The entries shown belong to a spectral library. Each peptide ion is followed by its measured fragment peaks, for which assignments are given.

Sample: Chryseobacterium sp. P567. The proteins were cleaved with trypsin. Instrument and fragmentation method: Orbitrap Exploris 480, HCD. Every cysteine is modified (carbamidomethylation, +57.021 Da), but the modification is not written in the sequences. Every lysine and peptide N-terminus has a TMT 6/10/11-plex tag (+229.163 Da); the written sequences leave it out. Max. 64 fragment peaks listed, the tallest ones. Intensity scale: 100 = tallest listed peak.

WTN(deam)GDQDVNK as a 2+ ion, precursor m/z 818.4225
Masse 111.615 Int. 3
Masse 158.092 Int. 3
Masse 173.149 Int. 5
Masse 175.119 Int. 16
Masse 175.156 Int. 6
Masse 176.159 Int. 7
Masse 188.160 Int. 6
Masse 202.078 Int. 32
Masse 229.167 Int. 3
Masse 230.170 Int. 100 "intact tag"
Masse 271.176 Int. 5
Masse 288.203 Int. 19
Masse 303.161 Int. 3
Masse 314.171 Int. 3
Masse 330.270 Int. 3
Masse 331.158 Int. 11
Masse 376.276 Int. 23 "y1"
Masse 382.209 Int. 2
Masse 388.255 Int. 14 "a1"
Masse 402.194 Int. 12
Masse 416.249 Int. 29 "b1"
Masse 489.301 Int. 3 "a2"
Masse 490.319 Int. 22 "y2"
Masse 517.297 Int. 16 "b2"
Masse 531.237 Int. 4
Masse 535.307 Int. 11
Masse 560.338 Int. 2
Masse 589.387 Int. 41 "y3"
Masse 601.366 Int. 33
Masse 632.324 Int. 80 "b3"
Masse 637.363 Int. 3
Masse 689.348 Int. 7 "b4"
Masse 704.415 Int. 8 "y4"
Masse 706.374 Int. 2
Masse 707.356 Int. 2
Masse 715.387 Int. 3
Masse 795.414 Int. 2
Masse 796.407 Int. 6
Masse 800.419 Int. 3
Masse 804.371 Int. 30 "b5"
Masse 809.414 Int. 13 "p-H2O^2"
Masse 815.448 Int. 7 "y5-NH3"
Masse 832.470 Int. 24 "y5"
Masse 847.389 Int. 3
Masse 932.429 Int. 5 "b6"
Masse 947.492 Int. 3 "y6"
Masse 987.490 Int. 2 "y7-NH3"
Masse 1004.520 Int. 57 "y7"
Masse 1029.445 Int. 2 "b7-H2O"
Masse 1047.456 Int. 35 "b7"
Masse 1073.541 Int. 3
Masse 1101.532 Int. 2 "y8-H2O"
Masse 1102.521 Int. 3 "y8-NH3"
Masse 1119.548 Int. 19 "y8"
Masse 1146.523 Int. 7 "b8"
Masse 1220.596 Int. 24 "y9"
Masse 1260.560 Int. 6 "b9"
Masse 1278.579 Int. 7
Masse 1406.673 Int. 10
Masse 1459.686 Int. 2
Masse 1460.692 Int. 8
Masse 1477.710 Int. 17
Masse 1478.711 Int. 35
Masse 1480.719 Int. 18
Confidence: firm, 99%

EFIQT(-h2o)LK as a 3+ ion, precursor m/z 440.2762
Masse 112.112 Int. 7
Masse 120.081 Int. 24 "imm(F)"
Masse 124.075 Int. 3
Masse 124.112 Int. 1
Masse 136.075 Int. 2
Masse 141.138 Int. 3
Masse 157.097 Int. 2
Masse 157.125 Int. 3
Masse 165.054 Int. 1
Masse 167.081 Int. 2
Masse 169.097 Int. 2
Masse 169.133 Int. 4 "internal-T(-h2o)L-CO"
Masse 176.160 Int. 1
Masse 182.081 Int. 1
Masse 197.128 Int. 3 "internal-T(-h2o)L"
Masse 202.078 Int. 10
Masse 230.170 Int. 21 "intact tag"
Masse 235.144 Int. 1
Masse 245.183 Int. 2 "y2^2"
Masse 248.180 Int. 1
Masse 252.170 Int. 4
Masse 258.191 Int. 13
Masse 279.181 Int. 2
Masse 280.165 Int. 11
Masse 286.702 Int. 2 "y3^2"
Masse 296.189 Int. 2
Masse 313.243 Int. 3
Masse 319.707 Int. 1
Masse 328.220 Int. 4
Masse 331.218 Int. 8 "a1"
Masse 331.254 Int. 1
Masse 341.726 Int. 7 "y4-H2O^2"
Masse 342.220 Int. 3 "y4-NH3^2"
Masse 345.197 Int. 3
Masse 358.207 Int. 2
Masse 359.213 Int. 59 "b1"
Masse 375.274 Int. 2
Masse 376.275 Int. 68 "y1"
Masse 386.259 Int. 4
Masse 393.720 Int. 1
Masse 430.285 Int. 2
Masse 435.767 Int. 3
Masse 449.766 Int. 4
Masse 458.280 Int. 11
Masse 478.286 Int. 23 "a2"
Masse 489.359 Int. 16 "y2"
Masse 505.277 Int. 2
Masse 506.281 Int. 100 "b2"
Masse 515.338 Int. 8
Masse 523.307 Int. 2
Masse 571.365 Int. 4
Masse 572.396 Int. 5 "y3"
Masse 591.370 Int. 9 "a3"
Masse 600.391 Int. 6
Masse 619.365 Int. 25 "b3"
Masse 636.390 Int. 5
Masse 638.407 Int. 2
Masse 655.433 Int. 14
Masse 682.443 Int. 3 "y4-H2O"
Masse 683.428 Int. 24 "y4-NH3"
Masse 700.455 Int. 9 "y4"
Masse 711.424 Int. 2
Masse 747.424 Int. 5 "b4"
Masse 787.454 Int. 4
Confidence: good, 90%

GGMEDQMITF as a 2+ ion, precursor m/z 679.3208
Masse 110.071 Int. 4
Masse 120.081 Int. 17 "imm(F)"
Masse 133.061 Int. 11
Masse 133.086 Int. 3
Masse 136.076 Int. 6
Masse 142.123 Int. 2
Masse 166.086 Int. 31 "y1"
Masse 175.119 Int. 2
Masse 187.144 Int. 6 "internal-IT-CO"
Masse 199.072 Int. 2
Masse 202.078 Int. 20
Masse 215.139 Int. 16 "internal-IT"
Masse 217.137 Int. 4
Masse 221.128 Int. 6
Masse 226.082 Int. 2
Masse 227.066 Int. 6 "internal-ED-H2O"
Masse 230.170 Int. 15 "intact tag"
Masse 244.093 Int. 11 "internal-DQ"
Masse 245.077 Int. 6 "internal-ED"
Masse 248.181 Int. 2
Masse 249.123 Int. 7 "y2-H2O"
Masse 258.108 Int. 3
Masse 267.134 Int. 42 "y2"
Masse 287.192 Int. 3 "b1"
Masse 302.652 Int. 6
Masse 337.187 Int. 2
Masse 344.214 Int. 6 "b2"
Masse 346.179 Int. 3 "internal-MIT"
Masse 360.166 Int. 6
Masse 360.667 Int. 7
Masse 368.679 Int. 3
Masse 376.276 Int. 9
Masse 447.259 Int. 4 "a3"
Masse 473.329 Int. 2
Masse 475.253 Int. 28 "b3"
Masse 477.288 Int. 4
Masse 489.359 Int. 4
Masse 489.715 Int. 2
Masse 576.301 Int. 4 "a4"
Masse 604.296 Int. 30 "b4"
Masse 621.322 Int. 2
Masse 622.320 Int. 2
Masse 647.339 Int. 2
Masse 719.323 Int. 59 "b5"
Masse 736.349 Int. 12
Masse 819.386 Int. 15 "a6"
Masse 820.389 Int. 17
Masse 829.372 Int. 2 "b6-H2O"
Masse 830.368 Int. 2
Masse 847.381 Int. 89 "b6"
Masse 848.383 Int. 100
Masse 933.410 Int. 2
Masse 934.411 Int. 2
Masse 935.433 Int. 2
Masse 950.425 Int. 13 "a7"
Masse 951.429 Int. 23
Masse 961.405 Int. 2
Masse 962.398 Int. 2
Masse 978.422 Int. 34 "b7"
Masse 979.424 Int. 57
Masse 1063.511 Int. 2 "a8"
Masse 1064.510 Int. 5
Masse 1091.504 Int. 3 "b8"
Masse 1092.508 Int. 5
Confidence: firm, 99%